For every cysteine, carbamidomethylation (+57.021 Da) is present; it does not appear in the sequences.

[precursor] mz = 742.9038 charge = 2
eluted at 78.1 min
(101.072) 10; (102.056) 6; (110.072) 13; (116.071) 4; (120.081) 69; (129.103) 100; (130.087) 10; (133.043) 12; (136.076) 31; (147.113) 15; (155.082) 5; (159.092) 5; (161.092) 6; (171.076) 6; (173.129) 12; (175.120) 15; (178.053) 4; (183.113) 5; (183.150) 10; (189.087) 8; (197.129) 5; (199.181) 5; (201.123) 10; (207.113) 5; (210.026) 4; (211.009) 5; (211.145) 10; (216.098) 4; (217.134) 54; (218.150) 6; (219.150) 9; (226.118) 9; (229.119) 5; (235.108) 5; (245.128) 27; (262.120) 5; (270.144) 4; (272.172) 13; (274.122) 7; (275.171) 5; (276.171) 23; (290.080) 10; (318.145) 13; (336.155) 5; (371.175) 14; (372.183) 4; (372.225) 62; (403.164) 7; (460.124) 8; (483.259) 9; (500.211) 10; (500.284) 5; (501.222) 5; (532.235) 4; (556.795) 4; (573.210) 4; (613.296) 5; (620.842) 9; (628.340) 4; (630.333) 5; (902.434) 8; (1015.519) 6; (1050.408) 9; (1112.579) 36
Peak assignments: 101.072 immonium Q, 102.056 immonium E, 120.081 immonium F, 129.103 y1-H2O+, 130.087 y1-NH3+, 133.043 immonium C(cam), 147.113 y1+, 155.082 int(PG), 183.150 int(PL-CO), 201.123 y2-NH3+, 211.145 int(PL), 217.134 a2+, 218.150 y2+, 226.118 int(QP), 245.128 b2+, 274.122 int(LC), 275.171 y3+, 276.171 int(FK), 290.080 int(CE), 371.175 int(PLC), 372.225 y4+, 403.164 int(LCE), 483.259 y5-NH3+, 500.284 y5+, 556.795 y10++, 620.842 y11++, 902.434 y8+, 1015.519 y9+, 1112.579 y10+
Best match: PFKPLCELQPGAK
Conf.: 99%
Calculated monoisotopic mass: 1483.7857 Da; Error: +4.9 ppm; Backbone bonds with an ion: 9 of 12; Protein's organism: Homo sapiens; Precursor neutral mass: 1483.793 Da; Order taken from the database: P1-F2, C6-L8

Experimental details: Sample source (organism): Homo sapiens. Sample details: material: colon tissue; method: LC-MS/MS, Q Exactive HF. Precursor fragmentation: HCD.